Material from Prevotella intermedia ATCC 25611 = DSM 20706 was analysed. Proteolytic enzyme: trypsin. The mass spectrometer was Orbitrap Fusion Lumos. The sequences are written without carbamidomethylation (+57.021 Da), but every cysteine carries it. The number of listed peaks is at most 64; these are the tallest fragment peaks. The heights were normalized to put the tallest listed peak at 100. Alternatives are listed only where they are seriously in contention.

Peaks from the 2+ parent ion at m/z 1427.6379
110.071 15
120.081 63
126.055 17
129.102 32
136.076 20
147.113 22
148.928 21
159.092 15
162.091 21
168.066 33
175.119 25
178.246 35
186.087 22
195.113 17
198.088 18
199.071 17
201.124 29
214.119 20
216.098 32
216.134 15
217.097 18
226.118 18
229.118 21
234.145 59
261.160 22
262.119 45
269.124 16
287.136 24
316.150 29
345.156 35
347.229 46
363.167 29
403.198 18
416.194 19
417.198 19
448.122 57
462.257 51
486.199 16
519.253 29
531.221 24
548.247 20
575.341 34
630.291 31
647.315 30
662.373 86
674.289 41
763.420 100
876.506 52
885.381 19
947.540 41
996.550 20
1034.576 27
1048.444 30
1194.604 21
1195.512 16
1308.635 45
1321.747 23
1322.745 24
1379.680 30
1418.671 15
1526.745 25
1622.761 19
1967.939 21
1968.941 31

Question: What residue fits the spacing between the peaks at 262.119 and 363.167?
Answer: The distance between the peaks is 101.048, which fits the residue mass of threonine (T), 101.048.

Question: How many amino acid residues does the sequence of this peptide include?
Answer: Length: 26 residues.

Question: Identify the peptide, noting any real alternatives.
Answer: FNTANVTDM(+15.99)NGM(+15.99)FANCSALTSLDLSK 0.99

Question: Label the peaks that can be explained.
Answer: 120.08 = immonium F, 129.10 = y1-H2O+, 147.11 = y1+, 186.09 = int. AN, 198.09 = int. NT-H2O, 201.12 = int. VT, 214.12 = int. NV, 216.10 = int. NT, 216.13 = y2-H2O+, 229.12 = int. LD, 234.15 = y2+, 262.12 = b2+, 269.12 = int. NTA-H2O, 287.14 = int. NTA, 316.15 = int. VTD, 345.16 = b3-H2O+, 347.23 = y3+, 363.17 = b3+, 416.19 = b4-H2O+, 417.20 = int. TSLD, 462.26 = y4+, 531.22 = b5-NH3+, 548.25 = b5+, 575.34 = y5+, 630.29 = b6-NH3+, 647.32 = b6+, 662.37 = y6+, 763.42 = y7+, 876.51 = y8+, 947.54 = y9+, 1034.58 = y10+, 1194.60 = y11+, 1379.68 = y13+, 1526.75 = y14+

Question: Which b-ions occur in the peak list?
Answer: b2, b3, b5 and b6.

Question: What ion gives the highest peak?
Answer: Ion y7+ is the peak at m/z 763.420: the last 7 residues (TSLDLSK), charge 1+.

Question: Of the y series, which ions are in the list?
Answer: y1, y2, y3, y4, y5, y6, y7, y8, y9, y10, y11, y13 and y14.